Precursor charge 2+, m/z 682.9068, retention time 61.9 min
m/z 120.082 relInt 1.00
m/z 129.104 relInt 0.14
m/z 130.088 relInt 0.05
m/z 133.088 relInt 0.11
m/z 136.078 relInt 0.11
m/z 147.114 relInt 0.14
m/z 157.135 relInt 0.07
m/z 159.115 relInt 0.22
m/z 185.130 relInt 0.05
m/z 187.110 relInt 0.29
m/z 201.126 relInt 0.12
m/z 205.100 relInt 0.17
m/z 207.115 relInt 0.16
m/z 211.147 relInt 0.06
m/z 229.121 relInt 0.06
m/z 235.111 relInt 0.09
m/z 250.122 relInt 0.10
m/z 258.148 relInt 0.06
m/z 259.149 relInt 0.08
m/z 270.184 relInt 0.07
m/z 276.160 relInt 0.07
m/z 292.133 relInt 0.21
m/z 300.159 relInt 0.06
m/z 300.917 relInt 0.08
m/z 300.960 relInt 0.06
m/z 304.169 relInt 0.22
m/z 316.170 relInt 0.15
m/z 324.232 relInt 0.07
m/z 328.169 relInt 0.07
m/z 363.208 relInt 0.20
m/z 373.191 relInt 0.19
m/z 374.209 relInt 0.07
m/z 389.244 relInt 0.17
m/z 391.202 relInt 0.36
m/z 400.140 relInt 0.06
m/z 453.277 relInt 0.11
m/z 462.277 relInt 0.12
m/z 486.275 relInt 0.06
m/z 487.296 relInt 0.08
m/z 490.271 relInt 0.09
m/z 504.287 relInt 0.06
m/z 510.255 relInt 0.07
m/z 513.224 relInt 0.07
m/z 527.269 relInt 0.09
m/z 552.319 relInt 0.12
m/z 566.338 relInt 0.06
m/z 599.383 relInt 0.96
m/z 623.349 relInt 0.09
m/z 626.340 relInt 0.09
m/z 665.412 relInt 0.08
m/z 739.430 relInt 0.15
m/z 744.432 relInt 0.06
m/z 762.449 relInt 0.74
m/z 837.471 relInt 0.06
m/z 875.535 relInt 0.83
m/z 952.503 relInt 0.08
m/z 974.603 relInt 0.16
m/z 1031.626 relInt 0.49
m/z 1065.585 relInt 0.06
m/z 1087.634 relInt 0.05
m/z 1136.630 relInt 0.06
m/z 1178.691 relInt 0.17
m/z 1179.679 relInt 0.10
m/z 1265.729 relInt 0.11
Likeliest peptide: VSFGVLYPLLEK (0.99)
PTMs: none; Elemental formula: C67H105N13O17; Calculated monoisotopic mass: 1363.7751 Da; Bonds covered: 10 of 11; Neutral mass: 1363.799 Da; Residues whose order the peaks leave open: P8-L9
Ion assignments: 120.08 [imm. F], 129.10 [y1-H2O], 130.09 [y1-NH3], 136.08 [imm. Y], 147.11 [y1], 159.12 [a2], 187.11 [b2], 205.10 [internal FG], 207.12 [internal SF-CO], 211.15 [internal PL], 235.11 [internal SF], 258.15 [y2-H2O], 270.18 [internal GVL], 276.16 [y2], 292.13 [internal SFG], 304.17 [internal FGV], 316.17 [b3-H2O], 324.23 [internal PLL], 363.21 [a4], 373.19 [b4-H2O], 374.21 [internal LYP], 389.24 [y3], 391.20 [b4], 453.28 [internal PLLE], 462.28 [a5], 487.30 [internal LYPL], 490.27 [b5], 599.38 [y5], 744.43 [y6-H2O], 762.45 [y6], 875.54 [y7], 974.60 [y8], 1031.63 [y9], 1178.69 [y10], 1265.73 [y11]

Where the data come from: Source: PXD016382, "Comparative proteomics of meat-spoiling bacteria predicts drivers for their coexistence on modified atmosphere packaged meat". Experimental condition: material: bacterial cells; medium: meat simulation medium; time: exponential growth phase. Enzyme used for proteolysis: trypsin. Mass spectrometer Q Exactive HF-X, fragmentation HCD.